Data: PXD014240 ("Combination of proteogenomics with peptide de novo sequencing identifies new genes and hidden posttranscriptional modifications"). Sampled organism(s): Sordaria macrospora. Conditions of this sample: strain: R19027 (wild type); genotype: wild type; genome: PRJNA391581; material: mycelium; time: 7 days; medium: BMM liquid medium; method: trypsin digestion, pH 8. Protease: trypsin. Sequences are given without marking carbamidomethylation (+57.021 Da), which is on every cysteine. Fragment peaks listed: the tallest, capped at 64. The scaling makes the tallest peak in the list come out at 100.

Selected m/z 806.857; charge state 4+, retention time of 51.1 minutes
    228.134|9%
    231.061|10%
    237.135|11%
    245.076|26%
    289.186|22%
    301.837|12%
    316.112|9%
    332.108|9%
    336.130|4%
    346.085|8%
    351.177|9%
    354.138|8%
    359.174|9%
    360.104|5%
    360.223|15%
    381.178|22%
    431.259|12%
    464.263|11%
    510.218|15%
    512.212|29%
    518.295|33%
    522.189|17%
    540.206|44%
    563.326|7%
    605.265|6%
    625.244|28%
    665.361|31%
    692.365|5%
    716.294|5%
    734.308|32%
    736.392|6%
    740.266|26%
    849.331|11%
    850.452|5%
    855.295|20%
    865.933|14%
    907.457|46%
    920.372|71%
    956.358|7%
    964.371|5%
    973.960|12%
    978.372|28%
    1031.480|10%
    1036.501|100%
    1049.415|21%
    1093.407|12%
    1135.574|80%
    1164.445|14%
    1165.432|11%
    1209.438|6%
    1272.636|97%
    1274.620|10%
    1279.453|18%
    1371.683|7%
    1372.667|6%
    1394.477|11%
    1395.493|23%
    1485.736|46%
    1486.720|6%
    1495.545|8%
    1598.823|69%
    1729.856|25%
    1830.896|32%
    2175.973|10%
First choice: ADESHPPADEDDDTMINVHVEGNAFSAAAAK
Assignment confidence: 0.99
Elemental formula: C134H202N38O53S; Share of listed intensity explained: 82%; Protein match: K Homology domain-containing protein (SMACR_06322, A0A8S9A2Y0); Observed mass: 3223.399 Da; Stretches of unproven order: A1-E3, S4-H5, A8-D9, A29-K31
Peak identities: y11 1036.501, y13 1272.636, y12 1135.574, b9 920.372, y16 1598.823, y10 907.457, y15 1485.736, b5 540.206, y6 518.295, b7 734.308, y18 1830.896, y7 665.361, a5 512.212, internal-PPADED 625.244, internal-DE 245.076, y17 1729.856, internal-PPAD 381.178, y3 289.186, b10 1049.415, b12 1279.453, b5-H2O 522.189, internal-PPADE 510.218, y4 360.223, b11 1164.445, y5 431.259, internal-VH 237.135, b13 1394.477, internal-INVH 464.263, y21 2175.973, internal-DD 231.061, internal-DES 332.108, b3 316.112, internal-MIN 359.174, internal-IN 228.134, internal-NVH 351.177, internal-ESH 354.138, internal-DDD 346.085, b14 1495.545, y14 1371.683, y8 736.392, internal-DED 360.104, y9 850.452, b7-H2O 716.294, internal-ESH-H2O 336.130